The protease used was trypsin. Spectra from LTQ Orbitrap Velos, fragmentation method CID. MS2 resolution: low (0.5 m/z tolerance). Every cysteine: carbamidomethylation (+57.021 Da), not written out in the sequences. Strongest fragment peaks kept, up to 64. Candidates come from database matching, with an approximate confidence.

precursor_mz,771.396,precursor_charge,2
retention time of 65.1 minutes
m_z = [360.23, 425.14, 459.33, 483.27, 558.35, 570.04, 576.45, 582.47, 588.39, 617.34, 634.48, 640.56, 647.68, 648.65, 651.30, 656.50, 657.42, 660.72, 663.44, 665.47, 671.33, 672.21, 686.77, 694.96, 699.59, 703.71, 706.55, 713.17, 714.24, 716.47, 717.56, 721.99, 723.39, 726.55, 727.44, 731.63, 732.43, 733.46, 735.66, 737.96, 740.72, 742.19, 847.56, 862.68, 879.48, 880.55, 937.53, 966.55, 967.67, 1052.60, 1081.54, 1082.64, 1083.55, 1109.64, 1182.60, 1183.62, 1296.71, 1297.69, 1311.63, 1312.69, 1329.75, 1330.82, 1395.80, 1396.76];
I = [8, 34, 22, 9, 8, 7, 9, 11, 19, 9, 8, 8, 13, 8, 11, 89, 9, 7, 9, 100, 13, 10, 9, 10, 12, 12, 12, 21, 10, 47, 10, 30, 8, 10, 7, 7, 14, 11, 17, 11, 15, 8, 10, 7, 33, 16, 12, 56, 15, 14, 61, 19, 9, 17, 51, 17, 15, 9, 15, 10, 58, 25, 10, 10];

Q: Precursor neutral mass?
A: 1540.777 Da; that is (m/z − 1.00728) times 2.

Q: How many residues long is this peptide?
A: Residue count: 13.

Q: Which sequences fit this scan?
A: VIFTDSYQENVVK (prob. 99%)

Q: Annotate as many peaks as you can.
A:
* 360.23 = b3
* 459.33 = y4
* 558.35 = b5-18
* 576.45 = b5
* 588.39 = y5
* 656.50 = y11-18(2+)
* 663.44 = b6
* 665.47 = y11(2+)
* 716.47 = y6
* 717.56 = y6 13C
* 721.99 = y12(2+)
* 862.68 = y7-17
* 879.48 = y7
* 880.55 = y7 13C
* 937.53 = b8-17
* 966.55 = y8
* 967.67 = y8 13C
* 1081.54 = y9
* 1082.64 = y9 13C
* 1182.60 = y10
* 1183.62 = y10 13C
* 1296.71 = b11
* 1297.69 = b11 13C
* 1311.63 = y11-18
* 1329.75 = y11
* 1330.82 = y11 13C
* 1395.80 = b12
* 1396.76 = b12 13C

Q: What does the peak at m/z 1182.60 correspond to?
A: It is y10 at m/z 1182.60: the last 10 residues (TDSYQENVVK), charge 1+.

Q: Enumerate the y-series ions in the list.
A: y4, y5, y6, y7, y8, y9, y10, y11 and y12.